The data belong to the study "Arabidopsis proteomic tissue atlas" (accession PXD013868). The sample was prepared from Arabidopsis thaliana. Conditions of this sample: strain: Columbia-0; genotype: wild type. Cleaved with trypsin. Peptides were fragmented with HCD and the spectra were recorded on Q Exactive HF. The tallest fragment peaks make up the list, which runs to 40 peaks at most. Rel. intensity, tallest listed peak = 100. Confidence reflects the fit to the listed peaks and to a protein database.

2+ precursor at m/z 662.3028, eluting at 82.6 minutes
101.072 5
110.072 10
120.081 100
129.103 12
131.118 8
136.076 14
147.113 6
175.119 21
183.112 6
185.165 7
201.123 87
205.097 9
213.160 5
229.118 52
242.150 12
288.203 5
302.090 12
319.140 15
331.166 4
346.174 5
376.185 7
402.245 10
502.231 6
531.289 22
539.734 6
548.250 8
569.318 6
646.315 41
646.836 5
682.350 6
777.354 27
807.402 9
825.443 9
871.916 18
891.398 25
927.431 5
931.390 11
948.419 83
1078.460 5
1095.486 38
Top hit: DLFGNMDENIR
Certainty: high
Modifications: none
Elemental formula: C55H86N16O20S
Intensity explained: 77%
Neutral mass: 1322.591 Da
Fragment assignments: 120.081 -> imm F; 175.119 -> y_1; 201.123 -> a_2; 205.097 -> int(FG); 229.118 -> b_2; 288.203 -> y_2; 319.140 -> int(FGN); 376.185 -> b_3; 402.245 -> y_3; 531.289 -> y_4; 539.734 -> y_9-NH3++; 548.250 -> y_9++; 646.315 -> y_5; 777.354 -> y_6; 891.398 -> y_7; 931.390 -> y_8-NH3; 948.419 -> y_8; 1078.460 -> y_9-NH3; 1095.486 -> y_9